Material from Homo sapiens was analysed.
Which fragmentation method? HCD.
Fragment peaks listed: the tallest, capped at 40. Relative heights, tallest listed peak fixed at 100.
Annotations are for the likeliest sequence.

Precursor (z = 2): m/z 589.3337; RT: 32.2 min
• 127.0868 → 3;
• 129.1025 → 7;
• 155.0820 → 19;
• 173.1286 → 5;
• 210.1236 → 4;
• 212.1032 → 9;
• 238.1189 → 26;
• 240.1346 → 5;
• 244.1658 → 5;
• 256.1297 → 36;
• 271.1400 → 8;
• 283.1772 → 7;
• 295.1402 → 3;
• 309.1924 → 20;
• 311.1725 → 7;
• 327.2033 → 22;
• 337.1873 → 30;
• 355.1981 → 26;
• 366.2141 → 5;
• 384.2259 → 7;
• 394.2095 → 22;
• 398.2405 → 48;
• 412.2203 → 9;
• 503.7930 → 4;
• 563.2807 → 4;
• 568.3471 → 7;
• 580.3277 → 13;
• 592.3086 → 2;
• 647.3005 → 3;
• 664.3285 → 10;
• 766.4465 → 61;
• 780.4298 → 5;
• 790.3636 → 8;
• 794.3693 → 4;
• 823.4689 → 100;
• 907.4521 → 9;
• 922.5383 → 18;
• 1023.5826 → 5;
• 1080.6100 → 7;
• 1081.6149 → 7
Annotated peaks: 127.0868: a2; 129.1025: y1-18; 155.0820: b2; 238.1189: b3-18; 244.1658: y2; 256.1297: b3; 283.1772: y3-18; 327.2033: a4; 337.1873: b4-18; 355.1981: b4; 384.2259: a5; 394.2095: b5-18; 398.2405: y4; 412.2203: b5; 568.3471: y6; 580.3277: parent-18^2; 592.3086: b7-18; 766.4465: y8; 780.4298: b9; 823.4689: y9; 922.5383: y10; 1023.5826: y11; 1080.6100: y12; 1081.6149: y12 iso1
Rank 1: PGTVGPTGLPGPK
How sure: 99%
Theoretical neutral mass: 1176.6503 Da; Taxon: Homo sapiens; Order not fixed by the main ion series: P6-T7, G8-L9, P10-G11, P12-K13